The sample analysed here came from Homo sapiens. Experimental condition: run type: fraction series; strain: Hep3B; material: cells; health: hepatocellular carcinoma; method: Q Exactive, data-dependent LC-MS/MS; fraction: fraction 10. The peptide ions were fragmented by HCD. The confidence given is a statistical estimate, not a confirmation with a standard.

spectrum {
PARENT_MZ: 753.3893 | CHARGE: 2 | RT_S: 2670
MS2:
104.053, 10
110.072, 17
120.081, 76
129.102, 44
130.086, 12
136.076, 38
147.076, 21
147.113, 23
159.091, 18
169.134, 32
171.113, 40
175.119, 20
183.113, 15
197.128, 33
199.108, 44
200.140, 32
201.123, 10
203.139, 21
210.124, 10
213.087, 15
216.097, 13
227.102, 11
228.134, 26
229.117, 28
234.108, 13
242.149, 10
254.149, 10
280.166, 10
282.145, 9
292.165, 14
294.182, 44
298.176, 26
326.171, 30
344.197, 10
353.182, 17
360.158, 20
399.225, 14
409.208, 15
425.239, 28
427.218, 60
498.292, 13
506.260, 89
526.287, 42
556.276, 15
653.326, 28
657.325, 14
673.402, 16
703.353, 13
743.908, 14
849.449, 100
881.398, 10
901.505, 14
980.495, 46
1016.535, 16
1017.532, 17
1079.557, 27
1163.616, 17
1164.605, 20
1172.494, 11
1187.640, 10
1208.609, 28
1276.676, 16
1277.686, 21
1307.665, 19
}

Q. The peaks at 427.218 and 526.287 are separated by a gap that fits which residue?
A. The distance between the peaks is 99.069, which fits the residue mass of valine (V), 99.068.

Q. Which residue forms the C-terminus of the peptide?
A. K, that is, lysine.

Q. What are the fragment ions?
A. [(147.113, "y1"), (294.182, "y2"), (409.208, "y3"), (506.260, "y4"), (653.326, "y5"), (849.449, "y7"), (980.495, "y8"), (1079.557, "y9"), (1208.609, "y10"), (1307.665, "y11"), (199.108, "b2"), (298.176, "b3"), (427.218, "b4"), (526.287, "b5"), (657.325, "b6"), (129.102, "y1-H2O"), (130.086, "y1-NH3"), (280.166, "b3-H2O"), (171.113, "a2"), (399.225, "a4"), (498.292, "a5"), (169.134, "int. PV-CO"), (197.128, "int. PV"), (201.123, "int. VE-CO"), (213.087, "int. PD"), (229.117, "int. VE"), (326.171, "int. PVE"), (344.197, "int. PVF"), (360.158, "int. EVM"), (425.239, "int. PVEV"), (556.276, "int. PVEVM"), (104.053, "M immonium"), (120.081, "F immonium")]

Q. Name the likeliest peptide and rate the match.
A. TPVEVMPVFPDFK 0.99